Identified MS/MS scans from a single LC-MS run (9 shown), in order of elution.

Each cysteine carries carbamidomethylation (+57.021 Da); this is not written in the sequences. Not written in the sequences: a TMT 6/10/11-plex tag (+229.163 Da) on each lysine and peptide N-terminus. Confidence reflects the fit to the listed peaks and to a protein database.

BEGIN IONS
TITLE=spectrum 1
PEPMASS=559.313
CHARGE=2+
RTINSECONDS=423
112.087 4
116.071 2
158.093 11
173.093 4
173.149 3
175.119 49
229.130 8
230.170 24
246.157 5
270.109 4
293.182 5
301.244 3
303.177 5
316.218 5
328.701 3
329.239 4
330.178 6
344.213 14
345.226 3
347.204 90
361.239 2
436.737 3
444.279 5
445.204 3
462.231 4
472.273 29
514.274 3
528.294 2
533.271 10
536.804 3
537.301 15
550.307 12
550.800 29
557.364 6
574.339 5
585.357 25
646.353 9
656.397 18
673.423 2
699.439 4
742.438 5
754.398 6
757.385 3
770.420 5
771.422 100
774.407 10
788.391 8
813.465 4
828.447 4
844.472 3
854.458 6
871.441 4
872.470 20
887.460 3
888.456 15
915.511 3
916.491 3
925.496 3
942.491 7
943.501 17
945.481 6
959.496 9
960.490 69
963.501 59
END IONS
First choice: NQIADTAR (prob. 99%)
PTMs: only the fixed ones
Molecular formula: C43[13C]4H81N14[15N]O16
Calculated monoisotopic mass: 1116.6090 Da
Neutral mass: 1116.611 Da
Order not fixed by the main ion series: none
Matched peaks:
b5 771.422
y3 347.204
y1 175.119
b2 472.273
parent-NH3(2+) 550.800
b3 585.357
whole tag 230.170
b6 872.470
b4 656.397
b7 943.501
b1 344.213
parent-H2O(2+) 550.307
y1-NH3 158.093
y7 774.407
y5 533.271
y6 646.353
y2-NH3 229.130
y3-NH3 330.178
b6-H2O 854.458
a3 557.364
b5-NH3 754.398
a2 444.279
y2 246.157
a1 316.218
R-NH3 immonium 112.087
y4 462.231
int. TA 173.093
b7-H2O 925.496
a7 915.511
y4-NH3 445.204
a6 844.472
y7-NH3 757.385

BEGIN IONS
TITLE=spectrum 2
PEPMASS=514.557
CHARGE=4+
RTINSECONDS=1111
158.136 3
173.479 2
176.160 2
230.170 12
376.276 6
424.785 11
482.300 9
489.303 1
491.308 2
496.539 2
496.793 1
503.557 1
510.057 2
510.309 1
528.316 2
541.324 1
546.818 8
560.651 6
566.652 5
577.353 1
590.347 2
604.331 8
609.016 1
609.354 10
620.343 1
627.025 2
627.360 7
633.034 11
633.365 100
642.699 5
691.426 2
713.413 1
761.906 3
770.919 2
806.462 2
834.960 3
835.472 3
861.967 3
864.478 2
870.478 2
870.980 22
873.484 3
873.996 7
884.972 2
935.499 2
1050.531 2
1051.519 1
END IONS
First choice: GFWKDDKDK (prob. 99%)
PTMs: only the fixed ones
Molecular formula: C84[13C]16H155N17[15N]4O24
Calculated monoisotopic mass: 2054.1972 Da
Neutral mass: 2054.199 Da
Order not fixed by the main ion series: none
Matched peaks:
whole tag 230.170
y3(2+) 424.785
y4(2+) 482.300
b6(2+) 604.331
b5(2+) 546.818
y1 376.276
b8(3+) 560.651
parent-H2O(4+) 510.057
y2 491.308
y8(3+) 590.347
y7(3+) 541.324
b3 620.343
b4(2+) 489.303
parent-H2O(4+) 13C 510.309

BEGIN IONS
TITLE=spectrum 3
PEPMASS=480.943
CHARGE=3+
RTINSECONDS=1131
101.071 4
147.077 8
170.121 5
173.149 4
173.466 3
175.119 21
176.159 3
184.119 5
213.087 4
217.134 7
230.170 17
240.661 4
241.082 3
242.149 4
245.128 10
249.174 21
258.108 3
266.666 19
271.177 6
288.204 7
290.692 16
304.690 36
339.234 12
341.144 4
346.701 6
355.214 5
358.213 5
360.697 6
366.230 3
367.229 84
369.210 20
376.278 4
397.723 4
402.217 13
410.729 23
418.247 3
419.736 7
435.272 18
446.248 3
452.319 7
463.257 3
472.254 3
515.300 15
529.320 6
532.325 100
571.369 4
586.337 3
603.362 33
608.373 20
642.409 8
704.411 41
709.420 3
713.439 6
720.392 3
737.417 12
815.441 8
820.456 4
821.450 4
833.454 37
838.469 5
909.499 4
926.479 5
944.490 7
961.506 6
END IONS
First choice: HLQETAPFLR (prob. 99%)
PTMs: only the fixed ones
Molecular formula: C63[13C]4H106N17[15N]O17
Calculated monoisotopic mass: 1439.8088 Da
Neutral mass: 1439.807 Da
Order not fixed by the main ion series: none
Matched peaks:
y4 532.325
b1 367.229
y6 704.411
y7 833.454
b3(2+) 304.690
y5 603.362
b5-H2O(2+) 410.729
y1 175.119
b4(2+) 369.210
b3 608.373
y4(2+) 266.666
y3 435.272
whole tag 230.170
y4-NH3 515.300
a1 339.234
b4 737.417
int. PF 245.128
y7-H2O 815.441
int. PF-CO 217.134
a2 452.319
y8-NH3 944.490
b5(2+) 419.736
y2 288.204
b4-NH3(2+) 360.697
y2-NH3 271.177
y8 961.506
b1(2+) 184.119
b5 838.469
int. PFL 358.213
b6 909.499
b2(2+) 240.661
Q immonium 101.071
int. LQ 242.149
b5-H2O 820.456
y5-NH3 586.337
b6-H2O(2+) 446.248
y3-NH3 418.247
b4-NH3 720.392
int. QE 258.108
y8-H2O(2+) 472.254
a4 709.420

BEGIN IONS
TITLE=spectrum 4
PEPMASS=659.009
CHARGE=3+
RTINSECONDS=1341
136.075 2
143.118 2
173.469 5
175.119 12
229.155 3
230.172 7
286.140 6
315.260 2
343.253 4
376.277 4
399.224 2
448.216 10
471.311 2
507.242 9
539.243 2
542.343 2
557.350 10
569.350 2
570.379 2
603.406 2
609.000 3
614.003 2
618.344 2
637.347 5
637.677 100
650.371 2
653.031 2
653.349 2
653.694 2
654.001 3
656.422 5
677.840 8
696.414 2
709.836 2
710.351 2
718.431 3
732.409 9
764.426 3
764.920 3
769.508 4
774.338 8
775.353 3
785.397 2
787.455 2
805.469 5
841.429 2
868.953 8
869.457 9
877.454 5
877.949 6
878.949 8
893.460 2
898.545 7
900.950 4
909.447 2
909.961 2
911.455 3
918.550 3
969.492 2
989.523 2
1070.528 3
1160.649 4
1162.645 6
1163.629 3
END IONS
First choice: IVDVLEM(ox)RPNDASDR (prob. 99%)
PTMs: oxidation on M7
Molecular formula: C79[13C]4H140N23[15N]O29S
Calculated monoisotopic mass: 1974.0043 Da
Neutral mass: 1974.005 Da
Order not fixed by the main ion series: V2-D3, M7-R8, P9-D11, A12-D14
Matched peaks:
parent-CH4SO(3+) 637.677
y1 175.119
b3 557.350
y4 448.216
y9-CH4SO(2+) 507.242
y7 774.338
y12-CH4SO(2+) 677.840
whole tag 230.172
b6 898.545
b4 656.422
b5 769.508
b14(2+) 900.950
b1 343.253
y9(2+) 539.243
a1 315.260
y12(2+) 709.836

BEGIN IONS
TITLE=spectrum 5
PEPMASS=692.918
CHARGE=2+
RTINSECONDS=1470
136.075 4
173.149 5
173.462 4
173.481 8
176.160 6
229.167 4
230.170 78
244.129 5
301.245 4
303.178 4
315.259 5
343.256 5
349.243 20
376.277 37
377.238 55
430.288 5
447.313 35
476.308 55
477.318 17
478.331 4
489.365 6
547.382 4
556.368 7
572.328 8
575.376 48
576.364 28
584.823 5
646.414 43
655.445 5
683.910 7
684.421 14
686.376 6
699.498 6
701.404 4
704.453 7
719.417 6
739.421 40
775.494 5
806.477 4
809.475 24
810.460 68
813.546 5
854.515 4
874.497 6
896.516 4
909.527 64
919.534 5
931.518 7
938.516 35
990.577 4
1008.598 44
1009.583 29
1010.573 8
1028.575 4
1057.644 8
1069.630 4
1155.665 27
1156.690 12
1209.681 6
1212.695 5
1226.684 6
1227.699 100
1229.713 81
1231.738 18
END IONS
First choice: FVVAYEAK (prob. 99%)
PTMs: only the fixed ones
Molecular formula: C61[13C]8H107N11[15N]2O16
Calculated monoisotopic mass: 1383.8168 Da
Neutral mass: 1383.821 Da
Order not fixed by the main ion series: none
Matched peaks:
whole tag 230.170
y5 810.460
y6 909.527
b1 377.238
b2 476.308
b3 575.376
y7 1008.598
b4 646.414
y4 739.421
y1 376.277
b6 938.516
y2 447.313
y3 576.364
b5 809.475
a1 349.243
parent-H2O(2+) 683.910
y2-NH3 430.288
y7-H2O 990.577
a3 547.382
Y immonium 136.075

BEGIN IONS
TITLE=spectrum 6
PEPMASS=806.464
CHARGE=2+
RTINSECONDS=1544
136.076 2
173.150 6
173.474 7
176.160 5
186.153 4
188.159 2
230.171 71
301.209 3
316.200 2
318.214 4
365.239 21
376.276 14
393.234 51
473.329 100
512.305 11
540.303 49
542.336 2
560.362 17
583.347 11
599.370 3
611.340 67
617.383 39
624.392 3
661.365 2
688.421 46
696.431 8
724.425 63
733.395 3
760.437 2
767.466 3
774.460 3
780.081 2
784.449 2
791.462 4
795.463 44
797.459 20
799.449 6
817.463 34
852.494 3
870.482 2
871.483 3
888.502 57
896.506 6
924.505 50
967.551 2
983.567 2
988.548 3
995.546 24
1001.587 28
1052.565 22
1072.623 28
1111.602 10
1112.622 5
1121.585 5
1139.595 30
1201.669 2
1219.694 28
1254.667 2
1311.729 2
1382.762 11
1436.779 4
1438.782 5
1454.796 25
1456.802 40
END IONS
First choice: YFALAEAGSPK (prob. 99%)
PTMs: only the fixed ones
Molecular formula: C70[13C]8H120N14[15N]2O20
Calculated monoisotopic mass: 1610.9074 Da
Neutral mass: 1610.913 Da
Order not fixed by the main ion series: none
Matched peaks:
y2 473.329
whole tag 230.171
b3 611.340
b4 724.425
y7 888.502
b1 393.234
b6 924.505
b2 540.303
y5 688.421
b5 795.463
y4 617.383
y6 817.463
b9 1139.595
y8 1001.587
y9 1072.623
y10 1219.694
b7 995.546
b8 1052.565
a1 365.239
parent-H2O(2+) 797.459
y3 560.362
y1 376.276
a2 512.305
a3 583.347
a9 1111.602
a4 696.431
a6 896.506
y6-H2O 799.449
b9-H2O 1121.585
a5 767.466
y4-H2O 599.370
y7-NH3 871.483
y8-H2O 983.567
Y immonium 136.076
a7 967.551

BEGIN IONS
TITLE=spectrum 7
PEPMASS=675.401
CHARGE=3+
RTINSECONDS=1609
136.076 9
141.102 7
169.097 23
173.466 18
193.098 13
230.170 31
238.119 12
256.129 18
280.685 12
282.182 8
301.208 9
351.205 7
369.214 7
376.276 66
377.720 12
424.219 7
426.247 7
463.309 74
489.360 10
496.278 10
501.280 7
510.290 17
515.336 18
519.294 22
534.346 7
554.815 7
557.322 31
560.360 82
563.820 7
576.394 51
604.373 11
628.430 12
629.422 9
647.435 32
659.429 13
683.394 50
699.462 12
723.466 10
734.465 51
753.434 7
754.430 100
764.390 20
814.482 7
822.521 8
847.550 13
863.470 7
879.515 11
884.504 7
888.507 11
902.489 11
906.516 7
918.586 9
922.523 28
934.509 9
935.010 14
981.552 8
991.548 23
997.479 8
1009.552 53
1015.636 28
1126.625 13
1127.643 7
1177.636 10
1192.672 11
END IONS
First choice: APVADAPASPALSALSK (prob. 99%)
PTMs: only the fixed ones
Molecular formula: C85[13C]8H156N20[15N]2O27
Calculated monoisotopic mass: 2023.1719 Da
Neutral mass: 2023.181 Da
Order not fixed by the main ion series: P2-D5, P7-A8
Matched peaks:
b6 754.430
y2 463.309
y1 376.276
b9 1009.552
y5 734.465
y3 576.394
b5 683.394
y4 647.435
whole tag 230.170
b8 922.523
y8 1015.636
b9-H2O 991.548
int. AP 169.097
int. PAS 256.129
y6 847.550
int. PAS-H2O 238.119
b11 1177.636
y4-H2O 629.422
y7 918.586
b1 301.208
int. PAL 282.182
a9 981.552
int. SPAL 369.214
int. PASPA 424.219
int. AP-CO 141.102

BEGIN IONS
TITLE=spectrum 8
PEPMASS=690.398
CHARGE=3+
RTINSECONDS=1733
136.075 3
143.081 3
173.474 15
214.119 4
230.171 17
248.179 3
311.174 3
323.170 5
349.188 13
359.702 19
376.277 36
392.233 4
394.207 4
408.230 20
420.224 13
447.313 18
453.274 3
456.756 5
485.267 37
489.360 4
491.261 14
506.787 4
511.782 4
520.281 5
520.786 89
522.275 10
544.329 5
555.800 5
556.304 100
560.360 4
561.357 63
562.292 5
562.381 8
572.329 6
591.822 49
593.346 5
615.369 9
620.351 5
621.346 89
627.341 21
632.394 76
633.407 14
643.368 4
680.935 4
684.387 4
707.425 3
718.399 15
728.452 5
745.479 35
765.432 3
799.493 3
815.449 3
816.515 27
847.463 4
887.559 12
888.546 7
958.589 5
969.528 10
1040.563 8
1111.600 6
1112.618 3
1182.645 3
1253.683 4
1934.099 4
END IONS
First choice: YEVPPPGAAAAALANAK (prob. 99%)
PTMs: only the fixed ones
Molecular formula: C89[13C]8H155N21[15N]2O26
Calculated monoisotopic mass: 2068.1723 Da
Neutral mass: 2068.172 Da
Order not fixed by the main ion series: Y1-E2, P6-G7
Matched peaks:
b3 621.346
y4 632.394
y3 561.357
y1 376.277
y5 745.479
y6 816.515
y2 447.313
whole tag 230.171
b4 718.399
int. PPPGAA 491.261
int. PPPG 349.188
int. PPPGA 420.224
y7 887.559
b2 522.275
b7 969.528
y4-NH3 615.369
b8 1040.563
b9 1111.600
y8 958.589
y3-NH3 544.329
y5-NH3 728.452
a3 593.346
int. PPGA 323.170
int. AAA 214.119
b11 1253.683
int. PPGAA 394.207
y6-NH3 799.493
b10 1182.645
b5 815.449
Y immonium 136.075
int. AA 143.081

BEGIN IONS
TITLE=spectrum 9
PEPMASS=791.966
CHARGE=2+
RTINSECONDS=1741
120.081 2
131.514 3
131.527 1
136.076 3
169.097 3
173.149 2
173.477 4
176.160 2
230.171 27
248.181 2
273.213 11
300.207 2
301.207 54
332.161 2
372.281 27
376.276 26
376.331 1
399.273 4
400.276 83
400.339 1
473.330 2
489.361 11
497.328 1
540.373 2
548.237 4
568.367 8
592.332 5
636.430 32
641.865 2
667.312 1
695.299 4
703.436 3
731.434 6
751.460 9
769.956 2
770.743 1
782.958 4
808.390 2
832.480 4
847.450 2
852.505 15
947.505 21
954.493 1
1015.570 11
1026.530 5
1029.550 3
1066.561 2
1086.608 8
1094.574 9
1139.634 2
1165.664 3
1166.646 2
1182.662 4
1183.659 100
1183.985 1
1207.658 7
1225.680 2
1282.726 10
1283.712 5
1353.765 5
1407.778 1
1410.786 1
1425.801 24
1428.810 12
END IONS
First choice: AVPAYTDFIK (prob. 99%)
PTMs: only the fixed ones
Molecular formula: C70[13C]8H121N13[15N]2O19
Calculated monoisotopic mass: 1581.9172 Da
Neutral mass: 1581.917 Da
Order not fixed by the main ion series: none
Matched peaks:
y8 1183.659
b2 400.276
b1 301.207
y3 636.430
whole tag 230.171
a2 372.281
y1 376.276
b7 947.505
y5 852.505
a1 273.213
y2 489.361
y6 1015.570
y9 1282.726
y4 751.460
b8 1094.574
y7 1086.608
b4 568.367
b9 1207.658
b5 731.434
y8(2+) 592.332
parent-H2O(2+) 782.958
b6 832.480
int. PAYTD 548.237
Y immonium 136.076
int. PA 169.097
a5 703.436
int. PAY 332.161
F immonium 120.081
y9(2+) 641.865
a4 540.373
b3 497.328

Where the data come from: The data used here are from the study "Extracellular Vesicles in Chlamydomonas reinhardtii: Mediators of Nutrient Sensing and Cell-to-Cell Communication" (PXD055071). Organism(s): Chlamydomonas reinhardtii. The study examines extracellular vesicles released by the green microalga Chlamydomonas reinhardtii at different growth stages and under nitrogen depletion. EV proteomes were compared across logarithmic growth, nitrogen depletion and plateau (stationary) stage cultures, each in triplicate. Recorded for this sample: material: extracellular vesicles from culture medium. Digestion: trypsin. Fragment spectra were generated by HCD and measured on Orbitrap Fusion.